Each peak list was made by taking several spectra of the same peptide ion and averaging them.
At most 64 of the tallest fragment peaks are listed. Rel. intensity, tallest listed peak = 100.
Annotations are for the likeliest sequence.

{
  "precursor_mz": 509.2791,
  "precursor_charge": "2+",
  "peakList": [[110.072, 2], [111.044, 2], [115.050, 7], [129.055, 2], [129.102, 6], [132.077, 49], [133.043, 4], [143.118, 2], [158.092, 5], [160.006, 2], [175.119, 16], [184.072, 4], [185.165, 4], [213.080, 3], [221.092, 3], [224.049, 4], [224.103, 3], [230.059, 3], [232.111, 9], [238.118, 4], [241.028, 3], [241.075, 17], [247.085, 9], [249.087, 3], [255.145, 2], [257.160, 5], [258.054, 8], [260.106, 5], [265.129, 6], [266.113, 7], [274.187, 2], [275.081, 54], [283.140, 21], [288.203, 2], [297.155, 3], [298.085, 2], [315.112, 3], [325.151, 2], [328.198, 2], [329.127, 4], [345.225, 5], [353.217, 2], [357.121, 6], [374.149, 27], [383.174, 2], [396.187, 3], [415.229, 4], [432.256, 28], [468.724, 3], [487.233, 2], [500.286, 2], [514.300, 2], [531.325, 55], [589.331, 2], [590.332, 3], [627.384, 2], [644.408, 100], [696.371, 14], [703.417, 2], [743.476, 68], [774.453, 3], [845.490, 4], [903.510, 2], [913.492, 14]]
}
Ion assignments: 175.119 is y1 +R; 274.187 is y2 +V; 345.225 is y3 +A; 432.256 is y4 +S; 531.325 is y5 +V; 644.408 is y6 +I; 743.476 is y7 +V; 903.510 is y8 +C[+57.0215]; 275.081 is b2 +NC[+57.0215]; 374.149 is b3 +V; 487.233 is b4 +I; 158.092 is y1-NH3; 257.160 is y2-NH3; 328.198 is y3-NH3; 415.229 is y4-NH3; 514.300 is y5-NH3; 627.384 is y6-NH3; 258.054 is b2-NH3; 357.121 is b3-NH3; 247.085 is a2; 232.111 is int(C[+57.0215]V-CO); 260.106 is int(C[+57.0215]V); 133.043 is Imm-C(cam)
Assignment: NC[+57.0215]VIVSAVR 99%
Chemical formula: C42H76N14O13S | Matched intensity: 65% | Bond coverage: 8 of 8 | Source protein: Acetyl-CoA acetyltransferase (atoB, P76461) | Organism: Escherichia coli

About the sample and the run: The specimen is from Escherichia coli. Ions fragmented via HCD.